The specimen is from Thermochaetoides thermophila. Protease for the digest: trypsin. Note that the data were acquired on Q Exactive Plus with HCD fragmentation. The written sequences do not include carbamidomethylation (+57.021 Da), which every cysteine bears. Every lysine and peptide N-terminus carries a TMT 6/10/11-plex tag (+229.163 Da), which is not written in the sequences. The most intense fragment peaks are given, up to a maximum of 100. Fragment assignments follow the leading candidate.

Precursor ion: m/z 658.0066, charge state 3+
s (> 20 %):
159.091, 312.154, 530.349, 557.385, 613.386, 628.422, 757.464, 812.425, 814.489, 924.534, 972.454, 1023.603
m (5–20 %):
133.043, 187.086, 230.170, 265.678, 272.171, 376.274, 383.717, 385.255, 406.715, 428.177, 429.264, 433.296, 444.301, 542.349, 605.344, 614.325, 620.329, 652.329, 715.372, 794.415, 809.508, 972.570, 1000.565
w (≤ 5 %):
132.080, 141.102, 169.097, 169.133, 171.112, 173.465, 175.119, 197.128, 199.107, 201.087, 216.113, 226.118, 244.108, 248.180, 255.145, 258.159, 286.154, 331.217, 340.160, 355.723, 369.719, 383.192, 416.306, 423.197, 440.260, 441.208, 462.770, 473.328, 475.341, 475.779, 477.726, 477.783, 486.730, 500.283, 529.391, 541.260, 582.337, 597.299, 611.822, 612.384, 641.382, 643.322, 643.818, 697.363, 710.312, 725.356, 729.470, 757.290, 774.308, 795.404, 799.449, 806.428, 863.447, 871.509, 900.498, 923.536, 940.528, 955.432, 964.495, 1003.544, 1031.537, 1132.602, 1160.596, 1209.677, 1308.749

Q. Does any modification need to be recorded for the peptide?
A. None to report.

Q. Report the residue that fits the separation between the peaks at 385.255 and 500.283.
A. It works out to 115.028, which fits aspartate (D) (residue mass 115.027).

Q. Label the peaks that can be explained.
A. immonium C(cam) 133.04 | immonium W 159.09 | int PT-CO 171.11 | y1 175.12 | int PT 199.11 | int AE 201.09 | int GW-CO 216.11 | cleaved tag 230.17 | int GW 244.11 | y2-NH3 255.15 | y2 272.17 | b1 331.22 | y3 385.26 | y7++ 406.72 | a2 416.31 | int PTND 428.18 | b2 444.30 | y8-H2O++ 477.73 | y8++ 486.73 | y4 500.28 | a3 529.39 | int PTNDL 541.26 | b3 557.39 | y5-NH3 597.30 | y5 614.33 | b4 628.42 | p-NH3+++ 652.33 | y6-H2O 697.36 | y6 715.37 | a5 729.47 | b5 757.46 | y7-H2O 794.42 | y7-NH3 795.40 | y7 812.43 | b6 814.49 | y8-NH3 955.43 | y8 972.45 | a7 972.57 | b7 1000.57 | a8 1132.60 | b8 1160.60

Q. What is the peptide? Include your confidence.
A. TLIAEGWCPTNDLPR
Confidence: 0.99